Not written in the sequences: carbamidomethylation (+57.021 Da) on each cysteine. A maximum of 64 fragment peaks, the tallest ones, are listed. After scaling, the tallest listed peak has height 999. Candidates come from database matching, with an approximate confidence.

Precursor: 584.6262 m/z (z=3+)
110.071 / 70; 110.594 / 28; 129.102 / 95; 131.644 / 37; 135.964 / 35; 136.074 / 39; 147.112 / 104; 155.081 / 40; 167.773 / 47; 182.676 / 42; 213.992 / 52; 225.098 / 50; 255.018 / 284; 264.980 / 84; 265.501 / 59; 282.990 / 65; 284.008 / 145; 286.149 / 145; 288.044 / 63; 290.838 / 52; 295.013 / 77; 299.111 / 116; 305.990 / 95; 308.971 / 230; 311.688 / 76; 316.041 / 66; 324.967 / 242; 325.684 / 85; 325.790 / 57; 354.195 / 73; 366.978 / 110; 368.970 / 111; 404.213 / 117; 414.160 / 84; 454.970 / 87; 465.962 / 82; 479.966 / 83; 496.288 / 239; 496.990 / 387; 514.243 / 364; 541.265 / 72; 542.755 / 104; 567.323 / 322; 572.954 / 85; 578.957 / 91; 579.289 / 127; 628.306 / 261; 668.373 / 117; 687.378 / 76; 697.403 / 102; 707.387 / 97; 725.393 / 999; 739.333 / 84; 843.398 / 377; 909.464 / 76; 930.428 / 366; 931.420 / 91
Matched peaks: 110.071 = immonium H, 129.102 = y1-H2O, 147.112 = y1, 155.081 = internal GP, 225.098 = internal SH, 286.149 = b2, 325.684 = b6-H2O++, 354.195 = b7-H2O++, 404.213 = y3, 496.288 = b4, 514.243 = y9++, 541.265 = y4, 542.755 = y10++, 567.323 = b5, 578.957 = parent-NH3+++, 579.289 = parent-NH3+++ isotope, 628.306 = y5, 668.373 = b6, 697.403 = a7, 707.387 = b7-H2O, 725.393 = b7, 739.333 = y6-NH3, 843.398 = y7, 909.464 = b9, 930.428 = y8
Peptide call: [+42.0106]-SRPLATGPSSQSHQEK, 99%
Modified residues: acetylation on the N-terminus
Theoretical neutral mass: 1750.8598 Da
Explained intensity: 59%
Backbone bonds with an ion: 11 of 15
Residues the ladder does not order: S1-R2, P3-L4, S10-Q11, Q14-E15

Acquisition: The biological source of the sample is Homo sapiens. Peptides were produced with trypsin as the protease. Ions fragmented via HCD.